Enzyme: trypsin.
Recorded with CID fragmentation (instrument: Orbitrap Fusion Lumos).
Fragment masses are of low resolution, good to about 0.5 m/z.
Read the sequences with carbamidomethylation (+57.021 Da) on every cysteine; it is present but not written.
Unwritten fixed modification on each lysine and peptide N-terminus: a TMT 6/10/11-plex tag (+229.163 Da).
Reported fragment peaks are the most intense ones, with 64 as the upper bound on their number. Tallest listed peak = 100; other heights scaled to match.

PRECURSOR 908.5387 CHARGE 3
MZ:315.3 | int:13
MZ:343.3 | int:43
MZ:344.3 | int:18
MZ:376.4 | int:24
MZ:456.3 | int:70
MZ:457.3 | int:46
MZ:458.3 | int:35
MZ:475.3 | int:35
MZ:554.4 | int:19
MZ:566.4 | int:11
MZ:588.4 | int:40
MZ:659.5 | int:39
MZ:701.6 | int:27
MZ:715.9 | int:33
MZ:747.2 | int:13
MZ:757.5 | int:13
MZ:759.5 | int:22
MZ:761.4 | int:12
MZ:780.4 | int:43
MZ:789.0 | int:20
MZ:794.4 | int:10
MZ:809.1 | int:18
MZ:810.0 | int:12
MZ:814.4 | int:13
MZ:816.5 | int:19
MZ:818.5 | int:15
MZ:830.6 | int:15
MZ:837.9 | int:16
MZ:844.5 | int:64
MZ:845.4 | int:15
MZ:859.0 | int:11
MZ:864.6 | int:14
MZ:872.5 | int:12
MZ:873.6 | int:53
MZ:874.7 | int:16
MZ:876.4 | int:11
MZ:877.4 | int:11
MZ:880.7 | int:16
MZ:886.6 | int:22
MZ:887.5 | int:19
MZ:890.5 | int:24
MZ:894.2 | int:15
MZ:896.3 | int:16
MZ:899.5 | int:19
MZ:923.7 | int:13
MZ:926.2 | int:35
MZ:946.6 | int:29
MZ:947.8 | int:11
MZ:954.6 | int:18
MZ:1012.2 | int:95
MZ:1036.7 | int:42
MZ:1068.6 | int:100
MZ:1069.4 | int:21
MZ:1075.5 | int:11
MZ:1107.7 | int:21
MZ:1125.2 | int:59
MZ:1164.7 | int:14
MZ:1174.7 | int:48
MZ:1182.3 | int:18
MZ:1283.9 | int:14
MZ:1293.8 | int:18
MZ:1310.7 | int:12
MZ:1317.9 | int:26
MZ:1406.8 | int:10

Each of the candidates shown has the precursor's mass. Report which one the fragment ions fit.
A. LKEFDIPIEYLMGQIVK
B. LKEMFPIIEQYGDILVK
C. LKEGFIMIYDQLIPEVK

B, that is, LKEMFPIIEQYGDILVK.

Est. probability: 99%
Identified fragments:
* 376.4 = y(1)
* 475.3 = y(2)
* 588.4 = y(3)
* 701.6 = y(4)
* 816.5 = y(5)
* 873.6 = y(6)
* 1036.7 = y(7)
* 1164.7 = y(8)
* 1293.8 = y(9)
* 1406.8 = y(10)
* 809.1 = y(12)++
* 343.3 = b(1)
* 1107.7 = b(5)
* 554.4 = b(5)++
* 1317.9 = b(7)
* 659.5 = b(7)++
* 715.9 = b(8)++
* 780.4 = b(9)++
* 844.5 = b(10)++
* 926.2 = b(11)++
* 954.6 = b(12)++
* 1012.2 = b(13)++
* 1068.6 = b(14)++
* 1125.2 = b(15)++
* 1174.7 = b(16)++
* 1182.3 = y(16)-H2O++
* 315.3 = a(1)
* 874.7 = y(6) isotope